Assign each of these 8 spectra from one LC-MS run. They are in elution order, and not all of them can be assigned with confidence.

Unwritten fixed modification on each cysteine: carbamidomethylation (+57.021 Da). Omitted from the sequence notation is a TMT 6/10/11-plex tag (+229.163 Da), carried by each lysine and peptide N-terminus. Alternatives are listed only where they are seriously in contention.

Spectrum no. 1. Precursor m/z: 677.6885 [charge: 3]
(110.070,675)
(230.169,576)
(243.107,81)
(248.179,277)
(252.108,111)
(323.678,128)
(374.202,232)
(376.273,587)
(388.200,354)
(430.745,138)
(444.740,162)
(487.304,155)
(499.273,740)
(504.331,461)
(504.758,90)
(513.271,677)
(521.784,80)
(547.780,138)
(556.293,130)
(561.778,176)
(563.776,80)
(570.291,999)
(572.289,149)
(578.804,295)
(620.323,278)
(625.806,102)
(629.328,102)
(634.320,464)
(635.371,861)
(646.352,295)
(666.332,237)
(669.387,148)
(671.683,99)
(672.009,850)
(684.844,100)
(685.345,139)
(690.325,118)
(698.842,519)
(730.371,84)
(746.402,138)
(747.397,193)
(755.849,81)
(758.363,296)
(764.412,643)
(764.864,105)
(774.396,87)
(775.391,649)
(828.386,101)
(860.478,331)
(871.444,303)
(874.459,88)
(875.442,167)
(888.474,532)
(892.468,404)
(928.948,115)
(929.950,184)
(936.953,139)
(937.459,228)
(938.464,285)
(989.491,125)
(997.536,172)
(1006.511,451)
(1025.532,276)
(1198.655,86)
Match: RMEELHNQEMQK 99%
Chemical formula: C79[13C]8H145N23[15N]2O26S2
Precursor error: -0.3 ppm
Organism: Felis catus
Measured neutral mass: 2030.044 Da
Peak labels: 110.070: imm. H | 230.169: tag ion | 243.107: int(NQ) | 252.108: int(HN) | 323.678: b3++ | 376.273: y1 | 388.200: b4++ | 444.740: b5++ | 487.304: y2-NH3 | 504.331: y2 | 504.758: b6-NH3++ | 513.271: b6++ | 561.778: b7-NH3++ | 563.776: y7-NH3++ | 570.291: b7++ | 572.289: y7++ | 620.323: y8-NH3++ | 625.806: b8-NH3++ | 629.328: b3-NH3 | 634.320: b8++ | 635.371: y3 | 646.352: b3 | 671.683: parent-H2O+++ | 672.009: parent-NH3+++ | 684.844: y9-NH3++ | 685.345: y9-NH3++ M+1 | 690.325: b9-NH3++ | 698.842: b9++ | 746.402: y4-H2O | 747.397: a4 | 755.849: b10-NH3++ | 758.363: b4-NH3 | 764.412: y4 | 775.391: b4 | 828.386: b11++ | 860.478: a5 | 871.444: b5-NH3 | 874.459: y5-H2O | 875.442: y5-NH3 | 888.474: b5 | 892.468: y5 | 989.491: y6-NH3 | 997.536: a6 | 1006.511: y6 | 1025.532: b6

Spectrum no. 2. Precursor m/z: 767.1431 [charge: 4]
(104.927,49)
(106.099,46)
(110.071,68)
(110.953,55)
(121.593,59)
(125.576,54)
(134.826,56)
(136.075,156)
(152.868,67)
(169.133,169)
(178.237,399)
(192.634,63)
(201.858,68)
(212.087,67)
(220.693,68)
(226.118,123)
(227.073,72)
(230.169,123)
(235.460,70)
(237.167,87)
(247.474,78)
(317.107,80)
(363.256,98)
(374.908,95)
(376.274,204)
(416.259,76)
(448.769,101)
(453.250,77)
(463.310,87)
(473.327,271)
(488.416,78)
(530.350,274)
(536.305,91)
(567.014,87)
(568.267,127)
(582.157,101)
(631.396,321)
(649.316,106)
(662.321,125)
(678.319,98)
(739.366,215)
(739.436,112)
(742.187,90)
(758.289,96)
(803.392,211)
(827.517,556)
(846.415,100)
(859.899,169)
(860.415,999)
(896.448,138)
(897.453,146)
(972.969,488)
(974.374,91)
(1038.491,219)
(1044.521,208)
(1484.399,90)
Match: REQGYTPSGTGNQNPAGMYPVTGPK 90%
Chemical formula: C127[13C]8H211N35[15N]2O42S
Precursor error: -0.3 ppm
Organism: Felis catus
Measured neutral mass: 3064.543 Da
Peak labels: 136.075: imm. Y | 226.118: int(PAG) | 230.169: tag ion | 237.167: y2++ | 376.274: y1 | 473.327: y2 | 530.350: y3 | 631.396: y4 | 739.366: b12++ | 803.392: b13++ | 827.517: y6 | 860.415: b14++ | 972.969: b17++ | 1038.491: b18++ | 1044.521: b7-NH3

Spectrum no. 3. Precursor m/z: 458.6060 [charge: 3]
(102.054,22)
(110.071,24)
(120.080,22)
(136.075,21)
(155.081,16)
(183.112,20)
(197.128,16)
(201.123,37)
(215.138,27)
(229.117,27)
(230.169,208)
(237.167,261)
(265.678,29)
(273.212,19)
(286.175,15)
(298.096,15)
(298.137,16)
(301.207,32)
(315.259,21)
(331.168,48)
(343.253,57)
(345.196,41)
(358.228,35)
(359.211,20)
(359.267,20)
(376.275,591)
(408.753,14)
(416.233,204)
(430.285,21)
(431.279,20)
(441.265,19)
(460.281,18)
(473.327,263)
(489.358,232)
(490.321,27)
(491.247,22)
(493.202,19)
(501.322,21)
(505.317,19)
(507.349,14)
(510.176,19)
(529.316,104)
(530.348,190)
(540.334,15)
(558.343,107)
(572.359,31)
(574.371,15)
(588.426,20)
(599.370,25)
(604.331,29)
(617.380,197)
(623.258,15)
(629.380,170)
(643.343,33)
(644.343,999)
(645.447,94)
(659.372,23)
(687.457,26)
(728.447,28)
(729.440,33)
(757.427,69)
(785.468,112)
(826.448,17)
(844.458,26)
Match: ADIDISGPK 50%; alternatively ADIDLSGPK 50%
The sequence fits with Ile and with Leu.
Measured neutral mass: 1372.796 Da
Peak labels under the best match: 155.081: int(GP) | 183.112: int(IS-H2O) | 201.123: int(IS) | 229.117: int(DI) | 230.169: tag ion | 237.167: y2++ | 265.678: y3++ | 273.212: a1 | 301.207: b1 | 376.275: y1 | 416.233: b2 | 473.327: y2 | 501.322: a3 | 529.316: b3 | 530.348: y3 | 599.370: y4-H2O | 617.380: y4 | 644.343: b4 | 757.427: b5 | 826.448: b6-H2O | 844.458: b6

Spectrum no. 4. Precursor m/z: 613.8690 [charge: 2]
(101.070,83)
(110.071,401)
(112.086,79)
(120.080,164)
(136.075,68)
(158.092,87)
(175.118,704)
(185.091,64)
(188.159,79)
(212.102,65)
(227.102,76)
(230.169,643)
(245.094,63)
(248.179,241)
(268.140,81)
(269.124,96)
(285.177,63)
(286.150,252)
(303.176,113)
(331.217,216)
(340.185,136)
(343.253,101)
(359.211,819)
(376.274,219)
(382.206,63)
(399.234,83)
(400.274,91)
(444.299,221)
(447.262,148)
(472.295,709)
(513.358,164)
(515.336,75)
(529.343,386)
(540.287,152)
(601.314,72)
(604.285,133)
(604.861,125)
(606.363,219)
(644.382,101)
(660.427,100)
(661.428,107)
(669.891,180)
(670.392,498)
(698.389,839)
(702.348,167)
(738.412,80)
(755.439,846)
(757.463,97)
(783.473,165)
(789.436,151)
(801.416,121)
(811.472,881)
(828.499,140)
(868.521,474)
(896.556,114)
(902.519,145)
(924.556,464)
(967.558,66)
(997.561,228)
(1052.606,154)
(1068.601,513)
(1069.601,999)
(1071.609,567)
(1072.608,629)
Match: ELPELLQR 99%
Chemical formula: C52[13C]4H96N13[15N]O16
Precursor error: +0.1 ppm
Organism: Felis catus
Measured neutral mass: 1225.723 Da
Peak labels: 101.070: imm. Q | 112.086: imm. R-NH3 | 158.092: y1-NH3 | 175.118: y1 | 227.102: int(PE) | 230.169: tag ion | 286.150: y2-NH3 | 303.176: y2 | 331.217: a1 | 340.185: int(LPE) | 359.211: b1 | 399.234: y3-NH3 | 444.299: a2 | 472.295: b2 | 529.343: y4 | 604.861: parent-H2O++ | 670.392: a4 | 698.389: b4 | 738.412: y6-NH3 | 755.439: y6 | 783.473: a5 | 811.472: b5 | 868.521: y7 | 896.556: a6 | 924.556: b6 | 1052.606: b7

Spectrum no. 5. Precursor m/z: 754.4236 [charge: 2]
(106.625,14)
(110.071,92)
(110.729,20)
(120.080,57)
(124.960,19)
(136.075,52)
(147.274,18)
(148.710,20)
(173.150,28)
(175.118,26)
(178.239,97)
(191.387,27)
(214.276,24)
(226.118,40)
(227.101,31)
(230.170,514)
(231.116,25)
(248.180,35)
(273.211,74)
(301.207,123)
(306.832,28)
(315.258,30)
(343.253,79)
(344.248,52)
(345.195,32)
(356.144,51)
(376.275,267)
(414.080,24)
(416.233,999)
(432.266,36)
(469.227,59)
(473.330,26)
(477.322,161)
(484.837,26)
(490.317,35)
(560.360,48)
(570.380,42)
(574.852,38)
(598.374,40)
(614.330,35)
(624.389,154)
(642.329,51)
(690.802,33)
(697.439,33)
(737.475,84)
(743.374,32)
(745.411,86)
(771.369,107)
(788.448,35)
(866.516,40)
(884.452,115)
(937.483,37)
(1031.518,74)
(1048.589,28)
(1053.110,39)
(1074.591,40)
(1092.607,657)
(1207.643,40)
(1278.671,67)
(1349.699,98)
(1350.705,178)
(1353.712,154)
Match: ADPEELFTK 99%
Chemical formula: C63[13C]8H112N12[15N]2O21
Precursor error: -0.6 ppm
Measured neutral mass: 1506.833 Da
Peak labels: 120.080: imm. F | 227.101: int(PE) | 230.170: tag ion | 273.211: a1 | 301.207: b1 | 356.144: int(PEE) | 376.275: y1 | 416.233: b2 | 469.227: int(PEEL) | 477.322: y2 | 614.330: a4 | 624.389: y3 | 642.329: b4 | 737.475: y4 | 743.374: a5 | 745.411: parent-H2O++ | 771.369: b5 | 866.516: y5 | 884.452: b6 | 1031.518: b7 | 1074.591: y7-H2O | 1092.607: y7 | 1207.643: y8

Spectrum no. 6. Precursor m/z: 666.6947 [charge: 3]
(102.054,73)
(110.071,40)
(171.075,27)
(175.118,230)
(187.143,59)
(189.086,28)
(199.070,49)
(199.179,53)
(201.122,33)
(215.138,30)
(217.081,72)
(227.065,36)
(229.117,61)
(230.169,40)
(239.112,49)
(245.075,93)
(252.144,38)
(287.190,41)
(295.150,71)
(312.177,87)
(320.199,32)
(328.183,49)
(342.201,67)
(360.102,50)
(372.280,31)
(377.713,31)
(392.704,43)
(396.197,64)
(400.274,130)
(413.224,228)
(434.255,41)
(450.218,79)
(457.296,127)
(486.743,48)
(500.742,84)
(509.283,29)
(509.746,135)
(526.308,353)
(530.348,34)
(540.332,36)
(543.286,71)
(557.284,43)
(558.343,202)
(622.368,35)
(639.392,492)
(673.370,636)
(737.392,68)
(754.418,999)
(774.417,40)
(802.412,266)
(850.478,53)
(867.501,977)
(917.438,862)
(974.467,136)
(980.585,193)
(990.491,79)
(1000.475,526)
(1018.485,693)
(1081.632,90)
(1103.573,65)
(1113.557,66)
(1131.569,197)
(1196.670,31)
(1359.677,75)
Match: GLGTDEDTIIDIITHR 99%
Chemical formula: C83[13C]4H145N22[15N]O30
Precursor error: -0.5 ppm
Organism: Felis catus
Measured neutral mass: 1997.062 Da
Peak labels: 102.054: imm. E | 110.071: imm. H | 175.118: y1 | 187.143: int(TI-CO) | 189.086: int(TD-CO) | 199.070: int(TD-H2O) | 201.122: int(ID-CO) | 215.138: int(TI) | 217.081: int(TD) | 227.065: int(DE-H2O) | 229.117: int(ID) | 230.169: tag ion | 239.112: int(TH) | 245.075: int(DE) | 287.190: b1 | 295.150: y2-NH3 | 312.177: y2 | 320.199: y5++ | 342.201: int(IID) | 360.102: int(DED) | 372.280: a2 | 377.713: y6++ | 396.197: y3-NH3 | 400.274: b2 | 413.224: y3 | 434.255: y7++ | 457.296: b3 | 509.283: y4-NH3 | 526.308: y4 | 530.348: a4 | 540.332: b4-H2O | 558.343: b4 | 622.368: y5-NH3 | 639.392: y5 | 673.370: b5 | 737.392: y6-NH3 | 754.418: y6 | 774.417: a6 | 802.412: b6 | 850.478: y7-NH3 | 867.501: y7 | 917.438: b7 | 980.585: y8 | 990.491: a8 | 1000.475: b8-H2O | 1018.485: b8 | 1081.632: y9 | 1103.573: a9 | 1113.557: b9-H2O | 1131.569: b9 | 1196.670: y10 | 1359.677: b11

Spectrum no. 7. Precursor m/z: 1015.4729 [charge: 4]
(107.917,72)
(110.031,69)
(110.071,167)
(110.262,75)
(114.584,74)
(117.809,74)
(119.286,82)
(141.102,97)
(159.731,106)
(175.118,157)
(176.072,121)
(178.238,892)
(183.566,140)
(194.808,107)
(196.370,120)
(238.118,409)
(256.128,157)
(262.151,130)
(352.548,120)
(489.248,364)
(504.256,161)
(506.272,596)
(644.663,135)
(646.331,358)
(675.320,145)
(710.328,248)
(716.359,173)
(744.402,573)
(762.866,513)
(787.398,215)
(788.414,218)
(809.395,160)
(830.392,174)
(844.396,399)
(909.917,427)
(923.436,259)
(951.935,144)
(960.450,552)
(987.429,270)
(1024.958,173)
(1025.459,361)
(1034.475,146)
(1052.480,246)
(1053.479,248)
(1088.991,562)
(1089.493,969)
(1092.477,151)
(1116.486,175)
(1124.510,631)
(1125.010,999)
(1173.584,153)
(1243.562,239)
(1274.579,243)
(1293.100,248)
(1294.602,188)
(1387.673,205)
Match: GSDWLGDQDAIHYMTEQAPASVVELENYGM[Oxidation]PFSR 99%
Chemical formula: C175[13C]4H265N44[15N]O59S2
Precursor error: -1.0 ppm
Organism: Felis catus
Measured neutral mass: 4057.862 Da
Peak labels: 110.071: imm. H | 175.118: y1 | 238.118: int(PAS-H2O) | 256.128: int(PAS) | 262.151: y2 | 489.248: b3 | 506.272: y4 | 646.331: y6-CH4SO | 675.320: b4 | 710.328: y6 | 762.866: b12++ | 788.414: b5 | 809.395: y7-CH4SO | 844.396: b13++ | 909.917: b14++ | 923.436: y8-CH4SO | 951.935: b15-NH3++ | 960.450: b7 | 987.429: y8 | 1024.958: b16++ | 1025.459: b16++ M+1 | 1052.480: y9-CH4SO | 1053.479: y9-CH4SO M+1 | 1088.991: b17++ | 1089.493: b17++ M+1 | 1116.486: y9 | 1124.510: b18++ | 1125.010: b18++ M+1 | 1243.562: b21-NH3++ | 1274.579: b10 | 1293.100: b22-NH3++ | 1294.602: y11-CH4SO | 1387.673: b11

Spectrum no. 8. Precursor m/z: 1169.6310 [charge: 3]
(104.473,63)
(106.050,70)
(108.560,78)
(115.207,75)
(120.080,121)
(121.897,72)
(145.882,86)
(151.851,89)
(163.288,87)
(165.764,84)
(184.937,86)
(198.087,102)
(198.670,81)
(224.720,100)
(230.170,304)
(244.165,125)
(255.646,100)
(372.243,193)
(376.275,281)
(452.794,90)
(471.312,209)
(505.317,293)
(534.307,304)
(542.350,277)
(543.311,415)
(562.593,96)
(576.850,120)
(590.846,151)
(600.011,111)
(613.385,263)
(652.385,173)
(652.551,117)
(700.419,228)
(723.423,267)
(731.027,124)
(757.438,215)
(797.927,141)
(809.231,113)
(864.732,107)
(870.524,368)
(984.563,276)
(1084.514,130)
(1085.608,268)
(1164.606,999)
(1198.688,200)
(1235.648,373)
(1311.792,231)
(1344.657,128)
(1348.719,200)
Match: AAVAASGLNTLLEGDGQFTLLAPTNEAFEK 99%
Chemical formula: C151[13C]8H254N36[15N]2O50
Precursor error: +0.0 ppm
Organism: Felis catus
Measured neutral mass: 3505.871 Da
Peak labels: 120.080: imm. F | 230.170: tag ion | 372.243: b2 | 376.275: y1 | 471.312: b3 | 505.317: y2 | 542.350: b4 | 613.385: b5 | 652.385: y3 | 700.419: b6 | 723.423: y4 | 757.438: b7 | 870.524: b8 | 984.563: b9 | 1085.608: b10 | 1164.606: y8 | 1198.688: b11 | 1235.648: y9 | 1311.792: b12 | 1348.719: y10

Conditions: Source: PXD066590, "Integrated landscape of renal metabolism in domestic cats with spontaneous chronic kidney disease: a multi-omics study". Sample origin: Felis catus. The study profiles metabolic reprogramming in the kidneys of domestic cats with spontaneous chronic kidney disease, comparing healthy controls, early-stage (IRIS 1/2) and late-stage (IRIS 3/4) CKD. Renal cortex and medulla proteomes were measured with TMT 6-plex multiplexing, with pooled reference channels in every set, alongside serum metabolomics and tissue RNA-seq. Recorded for this sample: material: kidney cortex. The digesting enzyme was trypsin. Acquisition was done on Orbitrap Fusion Lumos.